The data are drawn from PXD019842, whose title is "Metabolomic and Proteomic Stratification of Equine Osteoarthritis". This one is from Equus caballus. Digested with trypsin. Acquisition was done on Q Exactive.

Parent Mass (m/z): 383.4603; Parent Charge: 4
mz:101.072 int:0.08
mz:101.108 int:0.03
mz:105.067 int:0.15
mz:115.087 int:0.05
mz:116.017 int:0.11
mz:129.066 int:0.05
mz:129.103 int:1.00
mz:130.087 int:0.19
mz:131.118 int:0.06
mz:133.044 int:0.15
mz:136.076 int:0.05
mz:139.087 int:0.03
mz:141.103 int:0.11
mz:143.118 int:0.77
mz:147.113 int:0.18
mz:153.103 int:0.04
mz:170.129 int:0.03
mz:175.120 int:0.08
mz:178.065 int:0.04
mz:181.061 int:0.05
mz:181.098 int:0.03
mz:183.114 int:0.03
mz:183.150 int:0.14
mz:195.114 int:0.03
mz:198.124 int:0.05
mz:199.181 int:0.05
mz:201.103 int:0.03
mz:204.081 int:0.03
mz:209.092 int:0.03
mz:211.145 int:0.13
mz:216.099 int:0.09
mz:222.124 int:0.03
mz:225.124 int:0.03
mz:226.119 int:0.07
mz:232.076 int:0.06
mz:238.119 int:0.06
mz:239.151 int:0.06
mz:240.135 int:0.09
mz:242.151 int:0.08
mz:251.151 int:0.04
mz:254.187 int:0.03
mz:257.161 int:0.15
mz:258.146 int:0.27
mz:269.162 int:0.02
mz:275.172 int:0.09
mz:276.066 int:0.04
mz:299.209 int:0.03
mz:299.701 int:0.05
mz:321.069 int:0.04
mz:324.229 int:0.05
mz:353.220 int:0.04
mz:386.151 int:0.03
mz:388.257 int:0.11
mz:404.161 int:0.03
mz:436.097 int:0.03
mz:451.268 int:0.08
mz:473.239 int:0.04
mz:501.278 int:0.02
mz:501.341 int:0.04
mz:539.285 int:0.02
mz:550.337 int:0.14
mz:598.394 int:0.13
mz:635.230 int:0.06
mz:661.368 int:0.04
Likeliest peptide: [+57.0215]-LKAC[+57.0215]C[+57.0215]DKPLLQK
Posterior probability: 65%
Close rivals: LK[+57.0215]AC[+57.0215]C[+57.0215]DKPLLQK, 5%
Localization is not certain.
Peak assignments (best match): 147.113: y1 +K; 275.172: y2 +Q; 388.257: y3 +L; 501.341: y4 +L; 598.394: y5 +P; 299.701: y5²⁺; 501.278: y8²⁺ +C[+57.0215]DK; 299.209: b2 +[+57.0215]-LK; 129.103: y1-H2O; 130.087: y1-NH3; 257.161: y2-H2O; 258.146: y2-NH3; 141.103: b2-H2O²⁺; 353.220: b3-NH3; 143.118: a1; 324.229: internal-PLL; 404.161: internal-C[+57.0215]DK; 436.097: internal-C[+57.0215]C[+57.0215]D; 101.072: Q immonium; 101.108: K immonium; 133.044: C(cam) immonium